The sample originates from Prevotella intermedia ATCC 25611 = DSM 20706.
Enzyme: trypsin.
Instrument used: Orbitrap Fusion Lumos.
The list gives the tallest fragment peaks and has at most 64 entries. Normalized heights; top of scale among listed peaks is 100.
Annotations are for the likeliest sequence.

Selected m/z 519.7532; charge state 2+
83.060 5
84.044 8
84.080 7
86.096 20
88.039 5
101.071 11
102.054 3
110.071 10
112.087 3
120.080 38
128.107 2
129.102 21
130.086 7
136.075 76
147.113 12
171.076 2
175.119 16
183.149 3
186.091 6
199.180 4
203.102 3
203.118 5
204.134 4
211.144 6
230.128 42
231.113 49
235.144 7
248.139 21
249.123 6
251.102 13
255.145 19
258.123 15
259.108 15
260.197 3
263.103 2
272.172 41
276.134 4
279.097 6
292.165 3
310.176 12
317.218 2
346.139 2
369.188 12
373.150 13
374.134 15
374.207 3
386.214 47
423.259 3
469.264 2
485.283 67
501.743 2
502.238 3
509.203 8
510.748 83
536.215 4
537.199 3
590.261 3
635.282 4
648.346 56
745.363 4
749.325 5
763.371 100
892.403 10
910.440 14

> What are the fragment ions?
immonium Q-NH3 84.044
immonium D 88.039
a1 101.071
immonium R-NH3 112.087
immonium F 120.080
immonium Y 136.075
y1 175.119
a2 248.139
internal-DY-CO 251.102
y2-NH3 255.145
b2-H2O 258.123
b2-NH3 259.108
internal-FD 263.103
y2 272.172
b2 276.134
internal-DY 279.097
y3-NH3 369.188
b3-H2O 373.150
b3-NH3 374.134
y3 386.214
y4 485.283
precursor-H2O^2 510.748
b4-H2O 536.215
b4-NH3 537.199
b5-H2O 635.282
y5 648.346
y6-H2O 745.363
b6-H2O 749.325
y6 763.371
y7 910.440

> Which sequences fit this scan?
QFDYVNPR [0.99]

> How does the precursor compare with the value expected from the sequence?
Compared with the calculated m/z (519.7538), the error amounts to -1.2 ppm.

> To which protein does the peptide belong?
Glycosyl transferase (CUB97_02280, A0A2M8M7L8), residues 204 to 211 (shared; other genes: 12).